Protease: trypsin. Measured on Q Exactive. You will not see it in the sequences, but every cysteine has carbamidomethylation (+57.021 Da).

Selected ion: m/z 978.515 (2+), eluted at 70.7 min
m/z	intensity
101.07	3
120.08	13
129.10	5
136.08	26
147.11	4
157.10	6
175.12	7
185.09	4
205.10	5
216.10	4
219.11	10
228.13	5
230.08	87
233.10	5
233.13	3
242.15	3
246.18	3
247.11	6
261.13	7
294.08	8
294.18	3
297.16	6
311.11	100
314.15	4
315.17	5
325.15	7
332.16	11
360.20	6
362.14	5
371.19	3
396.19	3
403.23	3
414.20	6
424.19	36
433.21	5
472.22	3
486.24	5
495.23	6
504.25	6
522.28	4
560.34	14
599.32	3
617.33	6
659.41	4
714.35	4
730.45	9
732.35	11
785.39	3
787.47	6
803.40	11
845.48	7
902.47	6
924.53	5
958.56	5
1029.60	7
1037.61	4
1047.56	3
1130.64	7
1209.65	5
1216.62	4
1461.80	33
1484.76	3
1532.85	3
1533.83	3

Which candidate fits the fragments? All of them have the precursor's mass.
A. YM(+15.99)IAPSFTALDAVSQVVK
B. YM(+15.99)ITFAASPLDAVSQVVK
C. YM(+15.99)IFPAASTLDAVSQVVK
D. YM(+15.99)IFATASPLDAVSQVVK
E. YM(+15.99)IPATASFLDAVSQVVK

Answer A: YM(+15.99)IAPSFTALDAVSQVVK. Compare the matched b and y ions: 14 for A, 10 for B, 10 for C, 10 for D and 10 for E.

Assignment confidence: 0.99
Assigned peaks:
immonium Q	101.07
immonium F	120.08
y1-18	129.10
immonium Y	136.08
y1	147.11
int. PS-28	157.10
int. PS	185.09
int. SQ	216.10
int. QV	228.13
int. M(+15.99)I-28	233.13
y2	246.18
b2-64	247.11
int. M(+15.99)I	261.13
int. VSQ-18	297.16
b2	311.11
int. VSQ	315.17
int. M(+15.99)IA	332.16
int. ALDA	371.19
a3	396.19
b3	424.19
int. PSFT	433.21
b4	495.23
int. PSFTA	504.25
y5	560.34
int. PSFTAL	617.33
y6	659.41
y7	730.45
y8	845.48
y9	958.56
y10	1029.60
y11	1130.64
y14	1461.80
y15	1532.85